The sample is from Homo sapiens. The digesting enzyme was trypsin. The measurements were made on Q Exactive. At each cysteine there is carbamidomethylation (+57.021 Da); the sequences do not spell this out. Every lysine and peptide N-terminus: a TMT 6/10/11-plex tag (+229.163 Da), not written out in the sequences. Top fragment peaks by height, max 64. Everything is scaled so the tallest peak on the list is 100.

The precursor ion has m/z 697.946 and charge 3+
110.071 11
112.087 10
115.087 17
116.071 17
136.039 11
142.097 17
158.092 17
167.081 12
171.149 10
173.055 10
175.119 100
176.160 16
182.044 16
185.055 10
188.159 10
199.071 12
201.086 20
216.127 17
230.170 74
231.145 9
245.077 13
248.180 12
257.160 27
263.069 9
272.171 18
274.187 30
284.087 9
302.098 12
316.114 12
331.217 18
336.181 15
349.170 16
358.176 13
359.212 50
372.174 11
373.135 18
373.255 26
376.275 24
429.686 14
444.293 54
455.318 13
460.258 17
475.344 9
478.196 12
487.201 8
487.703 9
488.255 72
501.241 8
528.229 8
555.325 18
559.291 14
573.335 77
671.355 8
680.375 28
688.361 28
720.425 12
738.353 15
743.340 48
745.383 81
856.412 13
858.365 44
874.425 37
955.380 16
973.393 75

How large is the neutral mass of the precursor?
M = (m/z − 1.00728) × 3 = 2090.816 Da.

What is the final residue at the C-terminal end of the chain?
R, that is, arginine.

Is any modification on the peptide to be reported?
Yes, the peptide bears phosphorylation on S4 and oxidation on M8.

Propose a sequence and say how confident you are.
EEAS(+79.97)DDDM(+15.99)EGDEAVVR
Est. probability: 0.99

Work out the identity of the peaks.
{"y1+": 175.119, "y7+": 745.383, "y5+": 573.335, "b7-H3PO4+": 973.393, "intact tag": 230.170, "b2+": 488.255, "y4+": 444.293, "b1+": 359.212, "b5-H3PO4+": 743.340, "b6-H3PO4+": 858.365, "y8+": 874.425, "y2+": 274.187, "y6+": 688.361, "y2-NH3+": 257.160, "y3+": 373.255, "internal-EA": 201.086, "a1+": 331.217, "internal-GDEA": 373.135, "y5-H2O+": 555.325, "a2+": 460.258, "y1-NH3+": 158.092, "b3+": 559.291, "y8-H2O+": 856.412, "internal-DE": 245.077, "internal-EGD": 302.098, "internal-DEA": 316.114, "R-NH3 immonium": 112.087, "internal-GD": 173.055, "internal-DM(+15.99)": 263.069, "internal-EGD-H2O": 284.087}

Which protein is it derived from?
U5 small nuclear ribonucleoprotein 200 kDa helicase (SNRNP200, O75643), residues 222 to 237.

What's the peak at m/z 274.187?
Peak m/z 274.187 -> y2+: the last 2 residues (VR), charge 1+.